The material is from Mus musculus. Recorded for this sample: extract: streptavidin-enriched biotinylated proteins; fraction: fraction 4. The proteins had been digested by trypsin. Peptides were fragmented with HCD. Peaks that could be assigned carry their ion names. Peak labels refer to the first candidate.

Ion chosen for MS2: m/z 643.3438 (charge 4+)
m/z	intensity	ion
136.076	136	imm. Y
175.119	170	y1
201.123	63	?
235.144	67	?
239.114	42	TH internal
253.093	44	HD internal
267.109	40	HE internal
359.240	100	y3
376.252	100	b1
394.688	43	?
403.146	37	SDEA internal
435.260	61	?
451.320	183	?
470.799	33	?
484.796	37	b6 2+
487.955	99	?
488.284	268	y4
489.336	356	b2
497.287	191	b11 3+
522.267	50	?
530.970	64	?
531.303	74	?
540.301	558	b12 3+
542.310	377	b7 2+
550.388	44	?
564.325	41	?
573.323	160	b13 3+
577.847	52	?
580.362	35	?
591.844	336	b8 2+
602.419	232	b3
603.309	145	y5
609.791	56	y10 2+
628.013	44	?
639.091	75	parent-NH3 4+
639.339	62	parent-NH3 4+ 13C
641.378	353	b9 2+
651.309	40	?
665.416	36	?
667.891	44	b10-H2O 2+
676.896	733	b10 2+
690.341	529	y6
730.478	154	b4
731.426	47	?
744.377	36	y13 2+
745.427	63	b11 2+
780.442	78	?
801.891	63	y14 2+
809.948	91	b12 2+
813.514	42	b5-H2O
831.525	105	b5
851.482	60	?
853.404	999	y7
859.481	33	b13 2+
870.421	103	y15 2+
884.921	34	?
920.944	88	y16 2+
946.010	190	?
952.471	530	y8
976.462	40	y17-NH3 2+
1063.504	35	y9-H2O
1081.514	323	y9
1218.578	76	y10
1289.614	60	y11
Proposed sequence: [+304.2071]-ALLQTHDVVAHEVYSDEALR
Estimated confidence: confident, 99%
Competing matches: none close
Modifications: a TMTpro tag on the N-terminus; Molecular formula: C107[13C]7H181N29[15N]2O36; Calculated monoisotopic mass: 2569.3461 Da; Error: -0.0 ppm; Matched intensity: 85%; Bond coverage: 18 of 19; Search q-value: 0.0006; Protein's organism: Mus musculus; Neutral mass: 2569.346 Da